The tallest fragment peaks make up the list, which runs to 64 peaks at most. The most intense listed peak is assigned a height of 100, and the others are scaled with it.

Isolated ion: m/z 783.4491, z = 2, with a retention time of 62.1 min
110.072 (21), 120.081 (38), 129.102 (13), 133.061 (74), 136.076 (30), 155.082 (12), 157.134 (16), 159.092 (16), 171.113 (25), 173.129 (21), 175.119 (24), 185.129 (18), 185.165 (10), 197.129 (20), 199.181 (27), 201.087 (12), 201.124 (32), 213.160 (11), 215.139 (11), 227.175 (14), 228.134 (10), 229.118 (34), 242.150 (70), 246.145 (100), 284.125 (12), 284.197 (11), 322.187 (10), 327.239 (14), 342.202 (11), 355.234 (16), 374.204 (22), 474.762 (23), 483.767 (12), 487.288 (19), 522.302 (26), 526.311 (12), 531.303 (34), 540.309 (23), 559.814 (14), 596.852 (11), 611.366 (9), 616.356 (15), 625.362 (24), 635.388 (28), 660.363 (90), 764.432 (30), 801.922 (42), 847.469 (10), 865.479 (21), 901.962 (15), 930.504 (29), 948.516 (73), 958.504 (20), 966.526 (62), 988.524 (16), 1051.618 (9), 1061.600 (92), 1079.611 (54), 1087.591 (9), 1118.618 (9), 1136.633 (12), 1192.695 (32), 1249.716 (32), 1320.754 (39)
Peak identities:
y1 +N 133.06
y2 +L 246.15
y4 +GA 374.20
y5 +I 487.29
b2 +TV 201.12
b5 +LAH 522.30
b6 +L 635.39
b7 +E 764.43
b8 +T 865.48
b9 +T 966.53
b9++ 483.77
b10 +I 1079.61
b10++ 540.31
b11 +I 1192.70
b11++ 596.85
b12 +G 1249.72
b12++ 625.36
b13 +A 1320.75
y2-H2O 228.13
y2-NH3 229.12
b8-H2O 847.47
b9-H2O 948.52
b9-H2O++ 474.76
b10-H2O 1061.60
b10-H2O++ 531.30
b12-H2O++ 616.36
a2 173.13
a10 1051.62
internal LA-CO 157.13
internal IG 171.11
internal LA 185.13
internal VL-CO 185.17
internal TI-H2O 197.13
internal II-CO 199.18
internal VL 213.16
internal TI 215.14
internal II 227.18
internal IGA 242.15
internal VLA 284.20
internal LAH 322.19
internal IIGA 355.23
H immonium 110.07
Sequence: TVLAHLETTIIGALN
ID confidence: very high
PTMs: none | Formula: C70H120N18O22 | Calculated mass: 1564.8825 Da | Mass error: +0.8 ppm | Backbone bonds with an ion: 11 of 14 | Protein match: DNA-binding protein (H16_B1248, Q0K1T6) | Position in protein: 77-91 | Species: Cupriavidus necator | Observed mass: 1564.884 Da

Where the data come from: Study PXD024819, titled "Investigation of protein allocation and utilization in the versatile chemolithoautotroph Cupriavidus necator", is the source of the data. Species: Cupriavidus necator H16. Sample conditions: strain: H16 (DSM 428); genome: GCA_000009285.2; material: whole cells; setting: chemostat steady state; medium: minimal medium, ammonium limitation (fructose carbon source); dilution rate: 0.25 per hour. Digestion: trypsin. Which instrument and fragmentation? Q Exactive HF and HCD.